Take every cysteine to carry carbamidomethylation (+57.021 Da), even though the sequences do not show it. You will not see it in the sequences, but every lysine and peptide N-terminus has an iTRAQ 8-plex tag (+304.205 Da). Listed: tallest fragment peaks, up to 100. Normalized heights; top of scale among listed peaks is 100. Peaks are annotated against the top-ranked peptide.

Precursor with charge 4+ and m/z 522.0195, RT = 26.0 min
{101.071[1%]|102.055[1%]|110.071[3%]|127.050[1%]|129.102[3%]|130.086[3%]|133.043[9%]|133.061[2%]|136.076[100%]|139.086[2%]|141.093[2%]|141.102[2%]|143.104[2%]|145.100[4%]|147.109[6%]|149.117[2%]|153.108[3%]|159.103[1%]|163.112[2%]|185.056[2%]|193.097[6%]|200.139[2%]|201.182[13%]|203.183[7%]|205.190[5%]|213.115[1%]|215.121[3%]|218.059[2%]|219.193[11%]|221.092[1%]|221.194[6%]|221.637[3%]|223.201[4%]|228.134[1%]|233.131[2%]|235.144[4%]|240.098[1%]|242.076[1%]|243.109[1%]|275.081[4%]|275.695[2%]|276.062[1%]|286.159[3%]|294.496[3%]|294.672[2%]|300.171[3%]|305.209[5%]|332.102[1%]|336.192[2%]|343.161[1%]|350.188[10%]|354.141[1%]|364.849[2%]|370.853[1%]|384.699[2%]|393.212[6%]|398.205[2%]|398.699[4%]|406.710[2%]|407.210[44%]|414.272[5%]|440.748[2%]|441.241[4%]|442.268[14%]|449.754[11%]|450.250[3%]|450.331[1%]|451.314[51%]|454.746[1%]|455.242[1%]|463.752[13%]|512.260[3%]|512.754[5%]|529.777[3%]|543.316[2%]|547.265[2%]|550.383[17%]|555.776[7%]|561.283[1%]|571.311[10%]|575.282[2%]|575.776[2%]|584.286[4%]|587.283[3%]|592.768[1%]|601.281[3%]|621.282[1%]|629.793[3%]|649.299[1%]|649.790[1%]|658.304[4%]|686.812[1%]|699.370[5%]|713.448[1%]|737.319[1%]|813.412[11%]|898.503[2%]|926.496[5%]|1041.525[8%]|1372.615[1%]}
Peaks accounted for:
451.314 → y1+ +K
550.383 → y2+ +V
275.695 → y2++
713.448 → y3+ +Y
442.268 → b1+ +H
221.637 → b1++
571.311 → b2+ +E
286.159 → b2++
699.370 → b3+ +Q
350.188 → b3++
813.412 → b4+ +N
407.210 → b4++
926.496 → b5+ +I
463.752 → b5++
1041.525 → b6+ +D
601.281 → b7++ +C
629.793 → b8++ +G
658.304 → b9++ +G
1372.615 → b10+ +G
686.812 → b10++
398.205 → b4-H2O++
398.699 → b4-NH3++
454.746 → b5-H2O++
455.242 → b5-NH3++
512.260 → b6-H2O++
512.754 → b6-NH3++
592.768 → b7-NH3++
621.282 → b8-NH3++
649.299 → b9-H2O++
649.790 → b9-NH3++
414.272 → a1+
543.316 → a2+
898.503 → a5+
193.097 → internal-GY-CO
200.139 → internal-NI-CO
218.059 → internal-CG
221.092 → internal-GY
228.134 → internal-NI
243.109 → internal-QN
275.081 → internal-CGG
276.062 → internal-DC
332.102 → internal-CGGG
343.161 → internal-NID
101.071 → imm. Q
102.055 → imm. E
110.071 → imm. H
133.043 → imm. C(cam)
136.076 → imm. Y
305.209 → whole tag
Best candidate: HEQNIDCGGGYVK (0.99)
Modified residues: only the fixed ones | Formula: C75[13C]14H141N25[15N]2O28S | Theoretical neutral mass: 2084.0570 Da | Mass error: -3.9 ppm | Matched intensity: 70% | Bonds covered: 12 of 12 | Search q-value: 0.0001 | Precursor neutral mass: 2084.049 Da | Order not fixed by the main ion series: none

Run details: organism=Capra hircus. Experimental condition: strain: Anhui white goat; material: ovary; itraq mix: prepubertal and pubertal ovaries. The sample was digested using trypsin. Instrument used: Q Exactive HF.